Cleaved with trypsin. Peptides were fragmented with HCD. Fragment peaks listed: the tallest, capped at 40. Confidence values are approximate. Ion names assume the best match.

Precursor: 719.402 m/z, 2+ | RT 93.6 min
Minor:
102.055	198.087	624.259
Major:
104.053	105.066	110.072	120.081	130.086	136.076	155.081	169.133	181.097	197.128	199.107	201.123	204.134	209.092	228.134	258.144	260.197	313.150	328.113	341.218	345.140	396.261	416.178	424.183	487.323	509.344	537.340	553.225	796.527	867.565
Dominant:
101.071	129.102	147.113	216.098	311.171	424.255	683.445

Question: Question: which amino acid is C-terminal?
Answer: Lysine [K].

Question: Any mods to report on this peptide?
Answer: No modification to report.

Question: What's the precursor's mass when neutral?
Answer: 1436.789 Da, i.e. (m/z − 1.00728) × 2.

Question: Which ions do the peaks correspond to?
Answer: 147.113 = y1; 260.197 = y2; 487.323 = y4; 683.445 = y6; 796.527 = y7; 867.565 = y8; 129.102 = y1-H2O; 130.086 = y1-NH3; 209.092 = b2-H2O; 424.183 = b4-H2O; 553.225 = b5-H2O; 624.259 = b6-H2O; 102.055 = a1; 199.107 = a2; 311.171 = int PVN; 313.150 = int PSQ; 341.218 = int NLL; 345.140 = int SQE; 416.178 = int SQEA; 424.255 = int LPVN; 537.340 = int PVNLL; 101.071 = imm. Q

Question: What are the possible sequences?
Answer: EPSQEALPVNLLK 99%

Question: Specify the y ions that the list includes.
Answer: y1, y2, y4, y6, y7 and y8.